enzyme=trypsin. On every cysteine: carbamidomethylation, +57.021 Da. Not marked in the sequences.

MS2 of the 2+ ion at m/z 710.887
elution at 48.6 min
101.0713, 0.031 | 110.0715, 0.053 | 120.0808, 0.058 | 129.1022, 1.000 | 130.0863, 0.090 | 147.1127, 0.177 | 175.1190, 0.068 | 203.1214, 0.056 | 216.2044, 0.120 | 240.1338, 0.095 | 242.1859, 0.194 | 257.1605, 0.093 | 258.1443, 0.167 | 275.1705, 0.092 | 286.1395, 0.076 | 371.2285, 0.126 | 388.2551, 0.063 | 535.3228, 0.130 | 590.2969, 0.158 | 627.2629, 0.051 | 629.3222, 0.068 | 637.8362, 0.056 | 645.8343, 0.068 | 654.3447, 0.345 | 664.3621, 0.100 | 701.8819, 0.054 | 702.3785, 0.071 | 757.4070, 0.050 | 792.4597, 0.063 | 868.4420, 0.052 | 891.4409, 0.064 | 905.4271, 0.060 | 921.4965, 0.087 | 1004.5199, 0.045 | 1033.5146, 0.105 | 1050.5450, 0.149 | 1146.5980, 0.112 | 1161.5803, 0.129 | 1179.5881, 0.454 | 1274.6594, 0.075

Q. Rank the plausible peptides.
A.
  LKEEEKEFLQK (confident)

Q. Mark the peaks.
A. 147.1127: y1, 275.1705: y2, 388.2551: y3, 535.3228: y4, 664.3621: y5, 792.4597: y6, 921.4965: y7, 1050.5450: y8, 1179.5881: y9, 590.2969: y9^2, 654.3447: y10^2, 242.1859: b2, 371.2285: b3, 757.4070: b6, 1033.5146: b8, 1146.5980: b9, 1274.6594: b10, 637.8362: b10^2, 129.1022: y1-H2O, 130.0863: y1-NH3, 257.1605: y2-H2O, 258.1443: y2-NH3, 1161.5803: y9-H2O, 645.8343: y10-NH3^2, 868.4420: b7-H2O, 701.8819: precursor-H2O^2, 702.3785: precursor-NH3^2, 101.0713: Imm-Q, 120.0808: Imm-F

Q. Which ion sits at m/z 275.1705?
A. mz=275.1705; ion=y2; description=the last 2 residues (QK), charge 1+